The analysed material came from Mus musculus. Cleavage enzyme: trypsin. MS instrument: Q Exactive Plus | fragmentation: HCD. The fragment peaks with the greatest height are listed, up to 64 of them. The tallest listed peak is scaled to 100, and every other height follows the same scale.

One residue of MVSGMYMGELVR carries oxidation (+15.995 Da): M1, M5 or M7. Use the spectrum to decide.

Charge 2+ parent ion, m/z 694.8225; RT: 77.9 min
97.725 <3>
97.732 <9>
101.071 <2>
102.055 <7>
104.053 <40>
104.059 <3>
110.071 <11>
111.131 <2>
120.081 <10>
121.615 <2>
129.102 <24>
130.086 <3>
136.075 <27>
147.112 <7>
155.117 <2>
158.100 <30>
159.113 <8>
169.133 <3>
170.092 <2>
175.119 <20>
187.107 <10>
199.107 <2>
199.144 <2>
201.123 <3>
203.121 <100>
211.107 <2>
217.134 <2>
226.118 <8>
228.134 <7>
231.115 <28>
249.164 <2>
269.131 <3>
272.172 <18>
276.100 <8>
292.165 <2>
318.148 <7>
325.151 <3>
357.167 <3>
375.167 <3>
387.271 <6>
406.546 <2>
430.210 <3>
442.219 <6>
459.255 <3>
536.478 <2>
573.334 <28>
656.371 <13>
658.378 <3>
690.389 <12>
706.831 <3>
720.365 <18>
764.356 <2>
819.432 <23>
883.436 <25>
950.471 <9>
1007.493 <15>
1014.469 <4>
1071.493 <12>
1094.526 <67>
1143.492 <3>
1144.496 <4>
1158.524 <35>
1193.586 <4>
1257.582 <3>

MVSGMYM[Oxidation]GELVR, with M7 as the site. Compatible with y7++ at 442.219, y6 at 720.365 and y7 at 883.436: M7. Not compatible: M5. The observation of b2 at 231.115, y7 at 883.436 and y10 at 1158.524 is consistent with M7 and inconsistent with M1.

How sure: secure, 99%
Fragment assignments: {"203.12": "a2", "1094.53": "y10-CH4SO", "104.05": "M immonium", "1158.52": "y10", "231.12": "b2", "573.33": "y5", "136.08": "Y immonium", "883.44": "y7", "819.43": "y7-CH4SO", "175.12": "y1", "720.37": "y6", "1007.49": "y9-CH4SO", "656.37": "y6-CH4SO", "1071.49": "y9", "187.11": "internal-VS", "950.47": "y8-CH4SO", "276.10": "internal-SGM", "159.11": "internal-VS-CO", "318.15": "b3", "102.06": "E immonium", "442.22": "y7++", "387.27": "y3", "1014.47": "y8", "375.17": "b4", "1257.58": "y11"}